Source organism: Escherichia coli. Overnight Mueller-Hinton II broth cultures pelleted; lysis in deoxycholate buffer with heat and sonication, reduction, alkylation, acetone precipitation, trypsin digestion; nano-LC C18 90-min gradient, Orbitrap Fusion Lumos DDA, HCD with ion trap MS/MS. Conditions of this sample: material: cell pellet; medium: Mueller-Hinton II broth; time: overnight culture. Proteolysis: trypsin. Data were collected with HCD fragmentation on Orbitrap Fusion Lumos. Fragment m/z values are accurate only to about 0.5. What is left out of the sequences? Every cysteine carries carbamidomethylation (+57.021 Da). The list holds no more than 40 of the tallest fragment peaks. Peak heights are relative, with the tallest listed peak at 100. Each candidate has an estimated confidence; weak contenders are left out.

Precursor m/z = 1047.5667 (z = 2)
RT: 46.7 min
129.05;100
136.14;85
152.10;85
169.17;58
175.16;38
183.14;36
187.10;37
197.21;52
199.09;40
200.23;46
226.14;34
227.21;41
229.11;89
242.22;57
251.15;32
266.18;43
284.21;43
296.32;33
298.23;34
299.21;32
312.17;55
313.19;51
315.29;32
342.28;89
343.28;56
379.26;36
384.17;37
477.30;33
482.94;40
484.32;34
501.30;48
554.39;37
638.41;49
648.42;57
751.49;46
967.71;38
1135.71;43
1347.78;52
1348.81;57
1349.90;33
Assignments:
ion	m/z
y1-H2O	129.05
b2	229.11
y2-H2O	242.22
y4	501.30
y5	638.41
y11 2+	648.42
y6	751.49
y8	967.71
Peptide: IDAQGGSGIQTVTDLHQLLK
ID confidence: 0.90
Monoisotopic mass: 2093.1117 Da; Explained intensity: 25%; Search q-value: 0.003; Stretches of unproven order: I1-D2, A3-I9, Q10-V12, T13-D14, Q17-K20